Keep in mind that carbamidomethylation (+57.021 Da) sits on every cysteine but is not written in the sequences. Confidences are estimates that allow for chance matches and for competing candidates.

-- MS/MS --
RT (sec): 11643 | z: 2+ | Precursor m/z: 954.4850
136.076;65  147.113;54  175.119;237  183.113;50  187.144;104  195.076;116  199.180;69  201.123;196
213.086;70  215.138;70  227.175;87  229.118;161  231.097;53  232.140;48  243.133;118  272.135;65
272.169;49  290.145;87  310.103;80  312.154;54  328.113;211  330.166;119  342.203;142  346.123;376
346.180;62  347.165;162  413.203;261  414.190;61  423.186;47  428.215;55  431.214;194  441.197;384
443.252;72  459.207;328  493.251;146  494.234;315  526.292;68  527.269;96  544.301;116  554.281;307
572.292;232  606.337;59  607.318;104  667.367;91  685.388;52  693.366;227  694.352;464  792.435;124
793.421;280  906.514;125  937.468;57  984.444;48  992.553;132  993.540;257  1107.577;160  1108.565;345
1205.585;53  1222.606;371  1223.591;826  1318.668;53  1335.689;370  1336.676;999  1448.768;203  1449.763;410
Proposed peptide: ETDLLLDDSLVSIFGN(+0.98)R
Assignment confidence: 99%
Calculated mass: 1906.9524 Da
Precursor mass error: +1.6 ppm
Intensity explained: 71%
Protein match: Peroxiredoxin-5, mitochondrial (PRDX5, P30044)
Taxon: Homo sapiens
Observed mass: 1906.955 Da
Residues whose order the peaks leave open: E1-T2
Assignments: 175.119 = y1+; 290.145 = y2+; 347.165 = y3+; 494.234 = y4+; 607.318 = y5+; 694.352 = y6+; 793.421 = y7+; 906.514 = y8+; 993.540 = y9+; 1108.565 = y10+; 1223.591 = y11+; 1336.676 = y12+; 1449.763 = y13+; 231.097 = b2+; 346.123 = b3+; 459.207 = b4+; 572.292 = b5+; 272.135 = y2-H2O+; 1205.585 = y11-H2O+; 1318.668 = y12-H2O+; 213.086 = b2-H2O+; 328.113 = b3-H2O+; 441.197 = b4-H2O+; 554.281 = b5-H2O+; 667.367 = b6-H2O+; 984.444 = b9-H2O+; 431.214 = a4+; 544.301 = a5+; 183.113 = int. SL-H2O; 199.180 = int. LL-CO; 201.123 = int. SL; 227.175 = int. LL; 229.118 = int. DL; 312.154 = int. TDL-H2O; 330.166 = int. TDL; 342.203 = int. DLL; 443.252 = int. TDLL

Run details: The sample material stems from Homo sapiens. The sample: material: colon mucosal biopsy (sigmoid colon); clinical group: healthy; treatment: formalin-fixed paraffin-embedded; time: 0 min before stabilization; method: label-free nanoLC-MS/MS, Q Exactive Plus, positive HCD. The proteins had been digested by trypsin. Fragmentation: HCD.